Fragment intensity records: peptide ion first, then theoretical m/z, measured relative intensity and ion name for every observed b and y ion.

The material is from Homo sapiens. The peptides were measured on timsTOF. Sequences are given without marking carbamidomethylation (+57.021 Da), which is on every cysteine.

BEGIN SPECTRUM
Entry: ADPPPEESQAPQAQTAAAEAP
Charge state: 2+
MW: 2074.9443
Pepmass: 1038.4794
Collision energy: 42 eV
peak 381.177 / 73 (b4)
peak 387.187 / 66 (y4)
peak 458.225 / 76 (y5)
peak 529.262 / 88 (y6)
peak 630.309 / 100 (y7)
peak 736.315 / 67 (b7)
peak 758.368 / 58 (y8)
peak 829.405 / 81 (y9)
peak 951.405 / 74 (b9)
peak 1022.443 / 77 (b10)
peak 1054.516 / 89 (y11)
peak 1125.553 / 73 (y12)
peak 1318.591 / 56 (b13)
peak 1446.650 / 60 (b14)
END SPECTRUM

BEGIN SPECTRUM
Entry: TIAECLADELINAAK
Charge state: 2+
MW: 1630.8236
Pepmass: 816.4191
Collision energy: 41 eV
peak 215.139 / 16 (b2)
peak 218.150 / 7 (y2)
peak 286.176 / 19 (b3)
peak 289.187 / 9 (y3)
peak 403.230 / 58 (y4)
peak 415.219 / 35 (b4)
peak 516.314 / 23 (y5)
peak 575.249 / 23 (b5)
peak 629.398 / 20 (y6)
peak 688.333 / 7 (b6)
peak 758.441 / 30 (y7)
peak 759.371 / 7 (b7)
peak 873.468 / 60 (y8)
peak 874.398 / 6 (b8)
peak 944.505 / 100 (y9)
peak 1003.440 / 8 (b9)
peak 1057.589 / 60 (y10)
peak 1116.524 / 7 (b10)
peak 1217.620 / 35 (y11)
peak 1229.608 / 3 (b11)
peak 1343.651 / 1 (b12)
peak 1346.662 / 22 (y12)
peak 1414.688 / 1 (b13)
peak 1417.699 / 28 (y13)
peak 1485.725 / 1 (b14)
peak 1530.783 / 1 (y14)
END SPECTRUM

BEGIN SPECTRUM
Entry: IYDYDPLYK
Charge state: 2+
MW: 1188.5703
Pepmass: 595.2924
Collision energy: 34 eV
peak 277.155 / 10 (b2)
peak 310.176 / 19 (y2)
peak 392.182 / 9 (b3)
peak 423.260 / 15 (y3)
peak 520.313 / 100 (y4)
peak 555.245 / 5 (b4)
peak 635.340 / 27 (y5)
peak 670.272 / 12 (b5)
peak 767.325 / 19 (b6)
peak 798.403 / 10 (y6)
peak 913.430 / 80 (y7)
peak 1076.494 / 47 (y8)
END SPECTRUM

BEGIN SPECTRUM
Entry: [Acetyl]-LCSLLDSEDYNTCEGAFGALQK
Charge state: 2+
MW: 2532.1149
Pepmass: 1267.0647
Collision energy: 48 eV
peak 275.171 / 22 (y2)
peak 388.255 / 85 (y3)
peak 516.249 / 57 (b4)
peak 516.314 / 82 (y5)
peak 629.333 / 26 (b5)
peak 663.382 / 100 (y6)
peak 734.420 / 52 (y7)
peak 744.360 / 40 (b6)
peak 791.441 / 26 (y8)
peak 831.392 / 30 (b7)
peak 920.484 / 45 (y9)
peak 1075.461 / 44 (b9)
peak 1181.562 / 21 (y11)
peak 1238.525 / 24 (b10)
peak 1295.605 / 27 (y12)
peak 1573.695 / 29 (y14)
END SPECTRUM

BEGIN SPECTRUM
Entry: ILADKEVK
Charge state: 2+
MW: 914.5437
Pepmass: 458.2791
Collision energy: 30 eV
peak 227.175 / 37 (b2)
peak 375.224 / 32 (y3)
peak 503.319 / 23 (y4)
peak 541.334 / 16 (b5)
peak 618.346 / 33 (y5)
peak 670.377 / 25 (b6)
peak 689.383 / 100 (y6)
peak 769.445 / 46 (b7)
peak 802.467 / 49 (y7)
END SPECTRUM

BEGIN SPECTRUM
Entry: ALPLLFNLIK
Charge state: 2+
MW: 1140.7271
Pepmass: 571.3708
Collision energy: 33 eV
peak 260.197 / 53 (y2)
peak 282.181 / 57 (b3)
peak 373.281 / 61 (y3)
peak 395.265 / 17 (b4)
peak 487.324 / 37 (y4)
peak 634.392 / 52 (y5)
peak 747.476 / 87 (y6)
peak 769.461 / 46 (b7)
peak 860.560 / 100 (y7)
peak 957.613 / 92 (y8)
END SPECTRUM

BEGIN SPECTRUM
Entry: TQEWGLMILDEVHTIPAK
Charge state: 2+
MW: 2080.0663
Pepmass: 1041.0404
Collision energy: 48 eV
peak 230.114 / 63 (b2)
peak 315.203 / 100 (y3)
peak 529.334 / 45 (y5)
peak 545.235 / 42 (b4)
peak 602.257 / 28 (b5)
peak 666.393 / 63 (y6)
peak 715.341 / 50 (b6)
peak 765.462 / 56 (y7)
peak 846.381 / 35 (b7)
peak 894.504 / 41 (y8)
peak 1009.531 / 22 (y9)
peak 1072.550 / 29 (b9)
peak 1122.615 / 23 (y10)
peak 1235.699 / 15 (y11)
peak 1366.740 / 15 (y12)
peak 1415.688 / 28 (b12)
END SPECTRUM